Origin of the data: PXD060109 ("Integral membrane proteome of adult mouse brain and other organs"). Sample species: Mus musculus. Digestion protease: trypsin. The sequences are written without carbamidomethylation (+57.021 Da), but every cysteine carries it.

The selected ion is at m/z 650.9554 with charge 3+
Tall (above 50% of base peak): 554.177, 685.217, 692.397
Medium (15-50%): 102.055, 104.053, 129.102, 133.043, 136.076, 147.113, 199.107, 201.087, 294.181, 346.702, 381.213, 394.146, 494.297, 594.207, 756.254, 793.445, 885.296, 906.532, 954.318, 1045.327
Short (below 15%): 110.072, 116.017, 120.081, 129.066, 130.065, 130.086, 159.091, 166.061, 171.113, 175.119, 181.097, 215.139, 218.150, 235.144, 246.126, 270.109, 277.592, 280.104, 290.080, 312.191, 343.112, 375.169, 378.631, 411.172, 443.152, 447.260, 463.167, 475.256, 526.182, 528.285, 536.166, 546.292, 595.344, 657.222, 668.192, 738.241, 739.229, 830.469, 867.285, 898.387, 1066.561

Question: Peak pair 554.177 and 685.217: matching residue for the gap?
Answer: The observed gap, 131.040, agrees with the residue mass of methionine (M), 131.040.

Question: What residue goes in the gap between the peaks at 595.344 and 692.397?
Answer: Gap 97.053: proline (P), residue mass 97.053.

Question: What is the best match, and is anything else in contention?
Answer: [+27.9949]-HNNCMAECLTPTIYAK (90%)

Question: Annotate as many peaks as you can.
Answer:
102.055: imm. E
104.053: imm. M
110.072: imm. H
129.102: y(1)-H2O
130.086: y(1)-NH3
133.043: imm. C(cam)
136.076: imm. Y
147.113: y(1)
166.061: b(1)
171.113: int TP-CO
181.097: int TP-H2O
199.107: int TP
201.087: int AE
215.139: int LT
218.150: y(2)
277.592: b(4) 2+
280.104: b(2)
290.080: int EC
294.181: int LTP-H2O
312.191: int LTP
343.112: b(5) 2+
346.702: y(6) 2+
375.169: int CLT
378.631: b(6) 2+
381.213: y(3)
394.146: b(3)
443.152: b(7) 2+
475.256: int PTIY
494.297: y(4)
526.182: a(4)
536.166: b(4)-H2O
546.292: int PTIYA
554.177: b(4)
595.344: y(5)
657.222: a(5)
668.192: b(5)-NH3
685.217: b(5)
692.397: y(6)
738.241: b(6)-H2O
739.229: b(6)-NH3
756.254: b(6)
793.445: y(7)
867.285: b(7)-H2O
885.296: b(7)
906.532: y(8)
1045.327: b(8)
1066.561: y(9)

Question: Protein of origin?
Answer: Creatine kinase S-type, mitochondrial (Ckmt2, Q6P8J7), residues 60 to 75.

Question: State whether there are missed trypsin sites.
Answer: Missed sites: 0.